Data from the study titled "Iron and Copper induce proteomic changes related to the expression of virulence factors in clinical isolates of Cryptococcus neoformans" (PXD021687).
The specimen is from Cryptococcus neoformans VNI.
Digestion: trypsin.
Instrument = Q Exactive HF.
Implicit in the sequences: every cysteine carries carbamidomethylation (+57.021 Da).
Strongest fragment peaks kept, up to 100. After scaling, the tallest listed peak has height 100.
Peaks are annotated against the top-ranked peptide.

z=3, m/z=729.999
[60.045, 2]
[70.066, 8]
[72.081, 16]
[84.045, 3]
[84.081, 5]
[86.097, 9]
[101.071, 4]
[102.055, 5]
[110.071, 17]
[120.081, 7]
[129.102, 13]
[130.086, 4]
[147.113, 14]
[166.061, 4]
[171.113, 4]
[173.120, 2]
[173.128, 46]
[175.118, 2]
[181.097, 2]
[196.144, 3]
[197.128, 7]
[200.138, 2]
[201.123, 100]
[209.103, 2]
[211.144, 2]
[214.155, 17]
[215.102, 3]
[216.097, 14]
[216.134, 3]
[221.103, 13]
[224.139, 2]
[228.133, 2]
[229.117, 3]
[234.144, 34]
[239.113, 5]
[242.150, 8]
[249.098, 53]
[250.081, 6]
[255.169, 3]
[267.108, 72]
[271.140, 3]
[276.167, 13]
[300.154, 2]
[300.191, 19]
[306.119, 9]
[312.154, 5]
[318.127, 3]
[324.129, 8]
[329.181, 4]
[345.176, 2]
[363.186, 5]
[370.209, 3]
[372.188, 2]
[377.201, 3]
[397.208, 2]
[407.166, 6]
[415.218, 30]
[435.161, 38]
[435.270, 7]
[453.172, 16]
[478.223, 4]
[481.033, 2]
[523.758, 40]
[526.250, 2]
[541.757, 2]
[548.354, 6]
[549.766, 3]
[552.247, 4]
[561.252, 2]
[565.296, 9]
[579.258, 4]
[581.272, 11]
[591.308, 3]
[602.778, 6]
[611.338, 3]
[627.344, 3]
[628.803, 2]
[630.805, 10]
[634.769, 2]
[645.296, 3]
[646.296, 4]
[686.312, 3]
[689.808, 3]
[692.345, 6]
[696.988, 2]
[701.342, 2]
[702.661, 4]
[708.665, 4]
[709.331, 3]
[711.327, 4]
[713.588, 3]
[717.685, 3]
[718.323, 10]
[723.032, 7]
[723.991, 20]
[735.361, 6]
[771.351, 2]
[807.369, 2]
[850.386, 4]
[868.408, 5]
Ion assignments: 147.11 (y1 +K), 234.14 (y2 +S), 363.19 (y3 +E), 579.26 (y5 +SE), 692.35 (y6 +L), 807.37 (y7 +D), 602.78 (y10++ +HM[+15.9949]L), 646.30 (y11++ +S), 689.81 (y12++ +S), 868.41 (y15++ +PLF), 267.11 (b2 +EH), 324.13 (b3 +G), 453.17 (b4 +E), 561.25 (b10++), 634.77 (b11++ +M[+15.9949]), 129.10 (y1-H2O), 130.09 (y1-NH3), 216.13 (y2-H2O), 345.18 (y3-H2O), 249.10 (b2-H2O), 306.12 (b3-H2O), 435.16 (b4-H2O), 645.30 (b6-H2O), 552.25 (b10-H2O++), 102.06 (a1), 239.11 (a2), 708.67 (precursor-CH4SO+++), 723.99 (precursor-H2O+++), 397.21 (int(GEPL)), 60.05 (imm(S)), 70.07 (imm(P)), 84.05 (imm(E-H2O)), 84.08 (imm(K-NH3)), 86.10 (imm(L/I)), 110.07 (imm(H)), 120.08 (imm(F))
ID: EHGEPLFSSHM[+15.9949]LDLSEESK (confidence 99%)
Modified residues: oxidation on M11
Molecular formula: C93H142N24O35S
Calculated monoisotopic mass: 2186.9790 Da
Bonds covered: 14 of 18
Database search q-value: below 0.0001
Protein: Fructose-bisphosphate aldolase (CNAG_06770, J9VI18)
Organism: Cryptococcus neoformans
Another precursor seems to contribute: TVVDPVDGSLSDTR/2 at m/z 730.86, with 175.12 (y1), 201.12 (b2), 276.17 (y2), 300.19 (b3), 415.22 (b4), 478.22 (y4), 591.31 (y5), 611.34 (b6), 735.36 (y7), 850.39 (y8)